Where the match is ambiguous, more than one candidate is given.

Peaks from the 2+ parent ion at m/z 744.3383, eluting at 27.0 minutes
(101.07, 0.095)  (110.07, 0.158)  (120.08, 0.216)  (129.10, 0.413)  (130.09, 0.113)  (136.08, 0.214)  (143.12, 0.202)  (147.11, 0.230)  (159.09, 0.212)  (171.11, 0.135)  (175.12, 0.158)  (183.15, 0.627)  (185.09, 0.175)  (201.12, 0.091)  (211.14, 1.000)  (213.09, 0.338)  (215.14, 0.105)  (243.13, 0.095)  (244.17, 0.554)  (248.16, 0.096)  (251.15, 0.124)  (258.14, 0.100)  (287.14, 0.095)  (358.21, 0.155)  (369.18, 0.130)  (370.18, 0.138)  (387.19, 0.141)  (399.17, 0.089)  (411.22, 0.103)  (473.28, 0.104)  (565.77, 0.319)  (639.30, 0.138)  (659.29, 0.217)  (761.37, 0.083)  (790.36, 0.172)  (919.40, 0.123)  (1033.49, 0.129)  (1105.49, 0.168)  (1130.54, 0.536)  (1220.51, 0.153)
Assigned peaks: 147.11: y1 | 248.16: y2 | 411.22: y3 | 790.36: y6 | 919.40: y7 | 1105.49: y8 | 1220.51: y9 | 659.29: y10^2 | 171.11: b2 | 129.10: y1-H2O | 130.09: y1-NH3 | 143.12: a2 | 399.17: internal PDW | 136.08: immonium Y | 159.09: immonium W
Proposed peptide: VAPDWESYEYTK
How sure: high, 99%
Competing matches: none
Error: +0.3 ppm | Backbone bonds with an ion: 8 of 11 | Source protein: Elongation factor 1-gamma 2 (TEF4, P36008) | Residues: 363-374 | Peptide ends: one end was not made by the enzyme | Residues whose order the peaks leave open: V1-A2, S7-E9

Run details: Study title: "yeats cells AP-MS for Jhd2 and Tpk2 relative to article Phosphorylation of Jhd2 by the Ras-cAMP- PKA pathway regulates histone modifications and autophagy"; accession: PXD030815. The sample comes from Saccharomyces cerevisiae. Conditions of this sample: material: affinity-purified protein complexes from cell lysate; medium: YPD rich medium; time: grown to OD600 1.0; extract: anti-FLAG or IgG bead affinity purification, on-bead trypsin digest. For digestion, trypsin was used. Acquired on Q Exactive HF with HCD.